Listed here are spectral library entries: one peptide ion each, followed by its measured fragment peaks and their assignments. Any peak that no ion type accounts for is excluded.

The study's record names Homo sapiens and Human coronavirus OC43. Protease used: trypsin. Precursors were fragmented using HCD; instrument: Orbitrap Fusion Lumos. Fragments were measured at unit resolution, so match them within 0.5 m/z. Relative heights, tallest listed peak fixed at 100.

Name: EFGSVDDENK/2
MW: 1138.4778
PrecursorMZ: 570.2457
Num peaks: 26
120.08 54 Imm-F
129.14 26 y1-H2O
147.13 10 y1
249.17 90 a2
259.17 55 b2-H2O
261.17 29 y2
277.17 43 b2
316.24 6 b3-H2O
360.17 15 y6 2+
372.21 15 y3-H2O
390.20 14 y3
403.22 26 b4-H2O
421.32 70 b4
505.37 37 y4
602.14 8 y5-H2O
603.20 10 y5-NH3
620.19 100 y5
621.21 12 y5 isotope
719.26 64 y6
720.40 11 y6 isotope
806.25 26 y7
807.32 6 y7 isotope
845.32 25 y8-H2O
846.32 9 y8-H2O isotope
863.28 97 y8
864.38 34 y8 isotope
Confidence: 0.99

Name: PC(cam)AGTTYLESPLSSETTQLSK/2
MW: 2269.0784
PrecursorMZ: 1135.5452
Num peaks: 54
230.19 31 a2
234.20 19 y2
258.12 48 b2
329.11 38 b3
347.22 22 y3
386.15 27 b4
387.12 6 b4 isotope
469.27 28 b5-H2O
475.20 11 y4
487.23 26 b5
570.16 25 b6-H2O
571.25 8 b6-H2O isotope
576.36 22 y5
588.18 17 b6
589.27 6 b6 isotope
677.30 28 y6
723.23 19 a7
733.26 29 b7-H2O
751.27 27 b7
752.20 8 b7 isotope
806.37 12 y7
836.35 16 a8
846.24 16 b8-H2O
864.29 21 b8
893.33 17 y8
894.27 7 y8 isotope
965.53 6 a9
975.34 11 b9-H2O
980.50 37 y9
993.38 40 b9
994.48 8 b9 isotope
1062.38 15 b10-H2O
1080.66 32 b10
1093.61 7 y10
1126.36 12 prec-H2O 2+
1190.59 100 y11
1191.63 43 y11 isotope
1277.70 91 y12
1278.77 37 y12 isotope
1290.55 9 b12
1377.65 5 b13
1406.74 70 y13
1407.74 30 y13 isotope
1502.79 6 y14-NH3
1519.80 49 y14
1520.86 36 y14 isotope
1665.82 5 y15-NH3
1682.83 46 y15
1683.80 24 y15 isotope
1783.91 36 y16
1784.94 16 y16 isotope
1884.85 10 y17
1885.90 5 y17 isotope
1923.75 6 b18
Confidence: 0.99